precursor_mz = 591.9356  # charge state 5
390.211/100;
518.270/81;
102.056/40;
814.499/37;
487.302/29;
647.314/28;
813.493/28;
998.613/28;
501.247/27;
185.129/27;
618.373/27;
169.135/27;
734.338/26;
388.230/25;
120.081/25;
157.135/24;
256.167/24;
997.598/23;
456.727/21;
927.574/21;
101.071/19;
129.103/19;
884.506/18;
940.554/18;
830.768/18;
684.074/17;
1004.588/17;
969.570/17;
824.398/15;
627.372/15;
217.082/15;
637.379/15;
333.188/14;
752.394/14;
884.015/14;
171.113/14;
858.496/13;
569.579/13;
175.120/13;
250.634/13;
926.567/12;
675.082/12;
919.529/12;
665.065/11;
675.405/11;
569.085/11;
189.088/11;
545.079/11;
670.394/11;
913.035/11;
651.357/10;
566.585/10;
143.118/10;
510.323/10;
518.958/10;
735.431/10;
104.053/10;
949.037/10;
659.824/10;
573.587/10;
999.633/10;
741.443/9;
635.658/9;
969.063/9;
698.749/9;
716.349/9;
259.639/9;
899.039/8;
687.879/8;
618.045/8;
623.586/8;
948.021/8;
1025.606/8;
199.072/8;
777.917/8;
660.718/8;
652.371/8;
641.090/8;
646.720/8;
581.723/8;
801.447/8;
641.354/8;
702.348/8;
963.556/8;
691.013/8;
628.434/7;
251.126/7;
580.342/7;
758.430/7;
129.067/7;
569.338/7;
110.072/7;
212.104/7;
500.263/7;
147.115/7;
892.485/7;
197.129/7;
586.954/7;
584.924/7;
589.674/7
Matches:
1) PVTLVKERFPSKVGEVILGATSEQGGTR - fairly confident, 90%
PTMs: none | Calculated mass: 2954.6189 Da | Intensity explained: 37% | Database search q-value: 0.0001 | From protein: CO dehydrogenase/acetyl-CoA synthase delta subunit (DEACI_1301, A0A8S0Y3A1) | Position in protein: 2-29 | Precursor neutral mass: 2954.642 Da | Order taken from the database: P1-V2, T3-V5, K6-V13, G14-V16, A20-T21, G26-T27
Fragment assignments: [(175.120, "y1"), (333.188, "y3"), (390.211, "y4"), (518.270, "y5"), (259.639, "y5^2"), (647.314, "y6"), (734.338, "y7"), (197.129, "b2"), (510.323, "b5"), (741.443, "b13^2"), (884.015, "b16^2"), (589.674, "b16^3"), (940.554, "b17^2"), (627.372, "b17^3"), (665.065, "b18^3"), (1025.606, "b19^2"), (684.074, "b19^3"), (500.263, "y5-H2O"), (501.247, "y5-NH3"), (250.634, "y5-H2O^2"), (251.126, "y5-NH3^2"), (169.135, "a2"), (101.071, "immonium Q"), (102.056, "immonium E"), (120.081, "immonium F")]

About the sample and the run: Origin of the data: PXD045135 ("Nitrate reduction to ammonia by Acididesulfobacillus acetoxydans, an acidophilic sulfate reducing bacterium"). Sample organism: Acididesulfobacillus acetoxydans. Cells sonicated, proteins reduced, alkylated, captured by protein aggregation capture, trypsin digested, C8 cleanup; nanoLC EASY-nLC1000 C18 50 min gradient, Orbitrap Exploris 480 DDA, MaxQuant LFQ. The sample: strain: DSM 29876; material: cells; medium: anoxic basal medium with glycerol and yeast extract; time: mid-exponential phase; treatment: sulfate as electron acceptor (20 mM sulfate). Proteolysis was carried out with trypsin. The spectra come from Orbitrap Exploris 480, and fragmentation was by HCD.